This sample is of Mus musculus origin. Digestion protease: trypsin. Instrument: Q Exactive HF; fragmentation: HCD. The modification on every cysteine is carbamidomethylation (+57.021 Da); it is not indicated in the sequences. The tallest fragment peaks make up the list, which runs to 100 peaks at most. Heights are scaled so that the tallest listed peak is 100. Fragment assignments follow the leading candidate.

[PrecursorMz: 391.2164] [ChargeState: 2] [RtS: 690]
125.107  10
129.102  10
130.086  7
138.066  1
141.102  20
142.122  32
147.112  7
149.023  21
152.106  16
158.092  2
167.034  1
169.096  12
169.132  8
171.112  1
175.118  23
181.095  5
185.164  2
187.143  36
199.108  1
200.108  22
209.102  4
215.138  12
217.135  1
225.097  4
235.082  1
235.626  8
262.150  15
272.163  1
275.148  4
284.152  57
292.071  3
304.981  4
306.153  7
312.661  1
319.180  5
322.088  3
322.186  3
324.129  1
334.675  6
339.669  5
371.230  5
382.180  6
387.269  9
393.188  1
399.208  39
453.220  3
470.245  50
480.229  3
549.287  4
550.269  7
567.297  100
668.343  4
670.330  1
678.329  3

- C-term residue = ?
  It is arginine (R).

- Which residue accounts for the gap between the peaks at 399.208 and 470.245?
  The interval measures 71.037 and matches alanine (A), residue mass 71.037.

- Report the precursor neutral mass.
  780.418 Da, where the mass equals 2 times (m/z − 1.00728).

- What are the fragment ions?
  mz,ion
175.118,y_1
262.150,y_2
399.208,y_3
470.245,y_4
235.626,y_4++
567.297,y_5
284.152,y_5++
668.343,y_6
334.675,y_6++
215.138,b_2
158.092,y_1-NH3
382.180,y_3-NH3
453.220,y_4-NH3
549.287,y_5-H2O
550.269,y_5-NH3
275.148,y_5-H2O++
187.143,a_2
141.102,internal PA-CO
169.096,internal PA
171.112,internal TP-CO
181.095,internal TP-H2O
199.108,internal TP
209.102,internal AH
225.097,internal HS
306.153,internal PAH
393.188,internal PAHS

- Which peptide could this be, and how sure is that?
  LTPAHSR
Confidence: 99%

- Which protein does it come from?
  Formin-like protein 1 (Fmnl1, Q9JL26), residues 205 to 211.

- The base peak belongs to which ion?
  At m/z 567.297: y_5, corresponding to the last 5 residues (PAHSR), charge 1+.